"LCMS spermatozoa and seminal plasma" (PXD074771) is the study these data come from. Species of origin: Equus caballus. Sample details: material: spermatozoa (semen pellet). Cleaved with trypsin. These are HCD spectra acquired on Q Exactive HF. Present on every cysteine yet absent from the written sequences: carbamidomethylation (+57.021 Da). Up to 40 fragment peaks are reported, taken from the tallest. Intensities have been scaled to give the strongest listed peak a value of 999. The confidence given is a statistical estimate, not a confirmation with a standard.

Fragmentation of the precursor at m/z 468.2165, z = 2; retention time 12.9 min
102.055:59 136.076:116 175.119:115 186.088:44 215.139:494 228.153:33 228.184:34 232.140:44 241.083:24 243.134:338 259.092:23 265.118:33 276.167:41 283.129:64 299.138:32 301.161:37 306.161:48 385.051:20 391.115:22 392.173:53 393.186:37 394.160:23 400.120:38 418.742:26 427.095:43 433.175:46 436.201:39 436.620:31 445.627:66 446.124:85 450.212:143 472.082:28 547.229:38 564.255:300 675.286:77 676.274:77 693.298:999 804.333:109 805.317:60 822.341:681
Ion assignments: 175.119 = y(1) | 306.161 = y(2) | 450.212 = y(4) | 564.255 = y(5) | 693.298 = y(6) | 822.341 = y(7) | 243.134 = b(2) | 547.229 = y(5)-NH3 | 675.286 = y(6)-H2O | 676.274 = y(6)-NH3 | 804.333 = y(7)-H2O | 805.317 = y(7)-NH3 | 215.139 = a(2) | 241.083 = int EE-H2O | 259.092 = int EE | 102.055 = imm. E
First choice: IEENGSMR (0.99)
Monoisotopic mass: 934.4178 Da
Mass error: +0.7 ppm
Explained intensity: 78%
Bond coverage: 6 of 7
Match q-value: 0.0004
Order not shown by the fragments: G5-S6